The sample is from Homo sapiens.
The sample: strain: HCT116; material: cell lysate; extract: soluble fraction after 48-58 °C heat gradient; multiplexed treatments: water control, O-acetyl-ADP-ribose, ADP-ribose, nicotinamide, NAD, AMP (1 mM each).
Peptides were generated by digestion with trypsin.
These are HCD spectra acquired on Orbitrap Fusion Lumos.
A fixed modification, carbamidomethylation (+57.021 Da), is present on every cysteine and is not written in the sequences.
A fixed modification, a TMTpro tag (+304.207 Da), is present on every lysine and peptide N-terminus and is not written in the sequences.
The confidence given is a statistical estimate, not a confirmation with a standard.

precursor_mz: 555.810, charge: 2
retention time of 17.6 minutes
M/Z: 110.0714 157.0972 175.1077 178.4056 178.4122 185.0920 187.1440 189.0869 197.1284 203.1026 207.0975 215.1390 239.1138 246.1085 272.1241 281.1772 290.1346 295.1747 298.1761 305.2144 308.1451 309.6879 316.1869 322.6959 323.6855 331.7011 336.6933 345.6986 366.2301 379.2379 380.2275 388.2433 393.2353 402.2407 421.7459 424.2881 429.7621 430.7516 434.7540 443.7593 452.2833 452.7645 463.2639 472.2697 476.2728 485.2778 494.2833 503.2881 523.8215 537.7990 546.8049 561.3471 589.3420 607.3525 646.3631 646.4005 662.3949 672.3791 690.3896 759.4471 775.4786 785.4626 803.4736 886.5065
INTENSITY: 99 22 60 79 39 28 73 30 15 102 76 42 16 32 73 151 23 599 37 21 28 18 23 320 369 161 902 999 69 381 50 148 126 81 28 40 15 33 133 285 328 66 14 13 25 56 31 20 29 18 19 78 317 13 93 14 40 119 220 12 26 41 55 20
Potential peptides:
  FHTITTS, 99%
Modified residues: only the fixed ones | Measured neutral mass: 1109.605 Da | Residues whose order the peaks leave open: none
Assigned peaks: [(452.2833, "b1"), (589.3420, "b2"), (443.7593, "b5-H2O^2"), (690.3896, "b3"), (393.2353, "b4-H2O^2"), (672.3791, "b3-H2O"), (110.0714, "immonium H"), (402.2407, "b4^2"), (561.3471, "a2"), (207.0975, "y2"), (452.7645, "b5^2"), (803.4736, "b4"), (785.4626, "b4-H2O"), (662.3949, "a3"), (424.2881, "a1"), (298.1761, "internal TIT-H2O"), (494.2833, "b6-H2O^2"), (189.0869, "y2-H2O"), (308.1451, "y3"), (775.4786, "a4"), (290.1346, "y3-H2O"), (316.1869, "internal TIT"), (305.2144, "whole tag"), (886.5065, "b5-H2O"), (503.2881, "b6^2"), (546.8049, "precursor-H2O^2")]